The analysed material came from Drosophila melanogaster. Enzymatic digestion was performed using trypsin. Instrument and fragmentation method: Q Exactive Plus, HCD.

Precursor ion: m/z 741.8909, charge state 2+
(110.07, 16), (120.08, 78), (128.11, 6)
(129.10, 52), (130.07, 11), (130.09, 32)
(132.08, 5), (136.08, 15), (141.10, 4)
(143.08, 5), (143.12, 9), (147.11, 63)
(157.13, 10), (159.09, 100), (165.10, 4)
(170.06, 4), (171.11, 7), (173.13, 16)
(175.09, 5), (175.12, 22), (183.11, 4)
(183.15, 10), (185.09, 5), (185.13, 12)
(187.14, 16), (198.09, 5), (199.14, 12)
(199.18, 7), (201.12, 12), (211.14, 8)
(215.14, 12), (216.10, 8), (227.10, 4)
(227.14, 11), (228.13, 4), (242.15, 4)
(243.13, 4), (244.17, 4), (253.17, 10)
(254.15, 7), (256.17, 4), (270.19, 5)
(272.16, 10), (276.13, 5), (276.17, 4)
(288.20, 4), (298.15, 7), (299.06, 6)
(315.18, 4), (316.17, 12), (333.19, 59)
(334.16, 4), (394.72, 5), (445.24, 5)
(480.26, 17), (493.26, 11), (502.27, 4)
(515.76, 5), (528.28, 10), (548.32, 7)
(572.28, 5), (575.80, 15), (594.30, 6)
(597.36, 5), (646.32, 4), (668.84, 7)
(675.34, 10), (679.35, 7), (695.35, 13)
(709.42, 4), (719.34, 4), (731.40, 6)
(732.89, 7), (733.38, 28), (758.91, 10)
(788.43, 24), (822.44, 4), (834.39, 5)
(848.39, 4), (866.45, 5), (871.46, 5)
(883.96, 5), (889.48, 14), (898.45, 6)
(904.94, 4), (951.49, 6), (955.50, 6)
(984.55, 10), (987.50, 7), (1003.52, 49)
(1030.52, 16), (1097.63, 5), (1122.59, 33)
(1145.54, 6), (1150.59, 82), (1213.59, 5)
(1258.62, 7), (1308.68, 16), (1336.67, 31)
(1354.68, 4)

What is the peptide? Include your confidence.
IREEFITNFWK
Conf.: confident, 99%

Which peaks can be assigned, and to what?
y1 147.11, y2 333.19, y3 480.26, y4 594.30, y5 695.35, y7 955.50, y9 1213.59, b2 270.19, b4 528.28, b5 675.34, b6 788.43, b6++ 394.72, b7 889.48, b7++ 445.24, b8 1003.52, b8++ 502.27, b9 1150.59, b9++ 575.80, b10 1336.67, b10++ 668.84, y1-H2O 129.10, y1-NH3 130.09, y2-H2O 315.18, y2-NH3 316.17, b2-NH3 253.17, b7-H2O 871.46, b8-H2O++ 493.26, a9 1122.59, a10 1308.68, parent-H2O++ 732.89, parent-NH3++ 733.38, internal IT-CO 187.14, internal TN-H2O 198.09, internal IT 215.14, internal TN 216.10, internal FW 334.16, imm F 120.08, imm W 159.09

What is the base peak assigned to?
At m/z 159.09: imm W, corresponding to the immonium ion of tryptophan.

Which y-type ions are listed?
y1, y2, y3, y4, y5, y7 and y9.